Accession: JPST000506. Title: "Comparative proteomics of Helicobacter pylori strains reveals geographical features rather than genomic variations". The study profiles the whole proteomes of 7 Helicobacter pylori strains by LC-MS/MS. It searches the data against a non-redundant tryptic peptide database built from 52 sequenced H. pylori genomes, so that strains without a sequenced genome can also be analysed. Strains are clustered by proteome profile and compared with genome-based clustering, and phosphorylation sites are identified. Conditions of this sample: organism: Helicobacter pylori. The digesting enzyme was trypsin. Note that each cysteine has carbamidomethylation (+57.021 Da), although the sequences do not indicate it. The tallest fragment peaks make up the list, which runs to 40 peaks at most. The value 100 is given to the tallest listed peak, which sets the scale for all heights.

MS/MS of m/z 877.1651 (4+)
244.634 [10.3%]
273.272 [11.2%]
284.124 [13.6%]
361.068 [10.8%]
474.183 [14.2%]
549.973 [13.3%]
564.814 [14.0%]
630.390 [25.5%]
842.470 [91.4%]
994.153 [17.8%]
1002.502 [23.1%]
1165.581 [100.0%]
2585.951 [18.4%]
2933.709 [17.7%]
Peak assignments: y6+ = 630.390, y8+ = 842.470, y9+ = 1002.502, y10+ = 1165.581, int(PDA) = 284.124
Call: VAKPVHNNNICINCFNCWVYCPDAAILSR
Probability: 60%
Neutral mass: 3504.631 Da